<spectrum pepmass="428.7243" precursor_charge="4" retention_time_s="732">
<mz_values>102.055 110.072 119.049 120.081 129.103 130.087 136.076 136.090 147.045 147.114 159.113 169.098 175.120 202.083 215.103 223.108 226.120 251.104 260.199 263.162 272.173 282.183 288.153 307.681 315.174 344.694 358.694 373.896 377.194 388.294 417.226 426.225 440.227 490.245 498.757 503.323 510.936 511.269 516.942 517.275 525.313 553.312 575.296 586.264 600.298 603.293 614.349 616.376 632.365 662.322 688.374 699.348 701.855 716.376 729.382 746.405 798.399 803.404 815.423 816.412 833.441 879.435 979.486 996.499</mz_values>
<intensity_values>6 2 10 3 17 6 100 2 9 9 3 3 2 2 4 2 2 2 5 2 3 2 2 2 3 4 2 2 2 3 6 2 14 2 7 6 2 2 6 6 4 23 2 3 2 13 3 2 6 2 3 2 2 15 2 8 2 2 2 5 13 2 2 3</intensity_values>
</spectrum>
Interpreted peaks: [(147.114, "y1 +K"), (260.199, "y2 +I"), (388.294, "y3 +K"), (503.323, "y4 +D"), (632.365, "y5 +E"), (746.405, "y6 +N"), (833.441, "y7 +S"), (417.226, "y7^2+"), (996.499, "y8 +Y"), (498.757, "y8^2+"), (516.942, "y13^3+"), (377.194, "b3 +YGR"), (603.293, "b5 +PE"), (716.376, "b6 +I"), (358.694, "b6^2+"), (879.435, "b7 +Y"), (440.227, "b7^2+"), (129.103, "y1-H2O"), (130.087, "y1-NH3"), (614.349, "y5-H2O"), (307.681, "y5-H2O^2+"), (729.382, "y6-NH3"), (815.423, "y7-H2O"), (816.412, "y7-NH3"), (979.486, "y8-NH3"), (490.245, "y8-NH3^2+"), (586.264, "b5-NH3"), (699.348, "b6-NH3"), (575.296, "a5"), (202.083, "int SN"), (223.108, "int YS-CO"), (251.104, "int YS"), (102.055, "Imm-E"), (136.076, "Imm-Y"), (517.275, "y13^3+ isotope")]
Rank 1: YGRPEIYSNEDKIK - confident
Cleavages seen: 11 of 13; Precursor neutral mass: 1710.868 Da; Order not fixed by the main ion series: G2-R3, P4-E5

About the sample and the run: Species sampled: Acididesulfobacillus acetoxydans. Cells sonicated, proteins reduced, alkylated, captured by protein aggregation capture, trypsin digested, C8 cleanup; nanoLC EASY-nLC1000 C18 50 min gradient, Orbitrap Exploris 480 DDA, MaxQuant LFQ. Peptides were produced with trypsin as the protease. Which instrument and fragmentation? Orbitrap Exploris 480 and HCD.